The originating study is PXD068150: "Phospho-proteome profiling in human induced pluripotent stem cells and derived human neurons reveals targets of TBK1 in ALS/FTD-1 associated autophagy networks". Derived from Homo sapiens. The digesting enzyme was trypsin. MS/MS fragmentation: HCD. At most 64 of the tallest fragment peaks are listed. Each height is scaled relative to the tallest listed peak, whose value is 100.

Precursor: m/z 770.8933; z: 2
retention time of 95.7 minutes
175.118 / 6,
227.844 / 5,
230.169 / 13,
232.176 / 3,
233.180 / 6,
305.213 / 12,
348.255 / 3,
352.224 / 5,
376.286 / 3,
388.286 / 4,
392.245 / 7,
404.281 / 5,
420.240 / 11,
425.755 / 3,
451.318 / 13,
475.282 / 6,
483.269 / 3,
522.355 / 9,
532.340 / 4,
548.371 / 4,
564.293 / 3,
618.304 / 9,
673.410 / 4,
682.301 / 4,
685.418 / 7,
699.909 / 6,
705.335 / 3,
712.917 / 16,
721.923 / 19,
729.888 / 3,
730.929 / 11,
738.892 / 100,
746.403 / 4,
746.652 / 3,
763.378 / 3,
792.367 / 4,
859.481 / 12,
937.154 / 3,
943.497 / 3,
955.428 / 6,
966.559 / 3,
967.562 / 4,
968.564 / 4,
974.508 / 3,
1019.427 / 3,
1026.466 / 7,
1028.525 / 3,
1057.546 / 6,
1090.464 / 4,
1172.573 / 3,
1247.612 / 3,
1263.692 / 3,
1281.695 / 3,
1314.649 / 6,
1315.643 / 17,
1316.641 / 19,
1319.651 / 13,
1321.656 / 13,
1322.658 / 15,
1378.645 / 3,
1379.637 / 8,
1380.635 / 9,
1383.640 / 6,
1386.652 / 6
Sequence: (tmtpro)-DM(ox)DSSYAK(tmtpro) (prob. 90%)
Chemical formula: C53[13C]14H107N11[15N]4O23S; Theoretical neutral mass: 1539.7736 Da; Bonds covered: 6 of 7; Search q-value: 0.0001; From protein: Ataxin-2 (ATXN2, Q99700); Observed mass: 1539.772 Da; Residues whose order the peaks leave open: none
Assigned peaks:
m/z 305.213: tag ion
m/z 392.245: a1
m/z 420.240: b1
m/z 451.318: y1
m/z 522.355: y2
m/z 618.304: b3-64
m/z 682.301: b3
m/z 685.418: y3
m/z 705.335: b4-64
m/z 738.892: parent-64^2
m/z 792.367: b5-64
m/z 859.481: y5
m/z 955.428: b6-64
m/z 974.508: y6
m/z 1019.427: b6
m/z 1026.466: b7-64
m/z 1057.546: y7-64
m/z 1090.464: b7